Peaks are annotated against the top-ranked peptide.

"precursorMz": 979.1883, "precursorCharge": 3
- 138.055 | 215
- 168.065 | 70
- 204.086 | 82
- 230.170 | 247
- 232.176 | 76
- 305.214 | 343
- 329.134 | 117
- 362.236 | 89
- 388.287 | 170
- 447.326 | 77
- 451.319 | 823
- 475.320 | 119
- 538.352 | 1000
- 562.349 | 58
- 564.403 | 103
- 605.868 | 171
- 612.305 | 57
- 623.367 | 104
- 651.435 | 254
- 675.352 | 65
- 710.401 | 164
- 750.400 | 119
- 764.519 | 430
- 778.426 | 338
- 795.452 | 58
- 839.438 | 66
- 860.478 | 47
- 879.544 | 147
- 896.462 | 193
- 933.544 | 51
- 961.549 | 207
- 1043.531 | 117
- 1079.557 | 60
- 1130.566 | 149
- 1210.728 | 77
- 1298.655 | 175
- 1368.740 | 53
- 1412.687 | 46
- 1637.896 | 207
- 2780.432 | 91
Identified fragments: {"intact tag": 305.214, "b(1)": 362.236, "a(2)": 447.326, "y(1)": 451.319, "b(2)": 475.320, "b(3)": 562.349, "b(6)++": 605.868, "y(3)": 623.367, "y(4)": 710.401, "b(5)": 778.426, "y(5)": 839.438, "y(6)": 896.462, "y(7)": 1043.531, "y(15)++": 1079.557, "y(8)": 1130.566, "b(6)": 1210.728, "y(10)": 1298.655, "y(11)": 1412.687, "b(10)": 1637.896}
Candidate: [TMTpro]-GISTDK[TMTpro]PSENPASFGESGDK[TMTpro], confident
PTMs: a TMTpro tag on the N-terminus, a TMTpro tag on K6 and a TMTpro tag on K20
Molecular formula: C108[13C]21H206N26[15N]6O44
Calculated monoisotopic mass: 2934.5392 Da
Matched intensity: 48%
Bond coverage: 14 of 19
Taxon: Mus musculus
Measured neutral mass: 2934.543 Da

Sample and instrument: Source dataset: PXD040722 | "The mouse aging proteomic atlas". Sample source (organism): Mus musculus. Proteolysis was carried out with trypsin. The measurements were made on Orbitrap Fusion Lumos.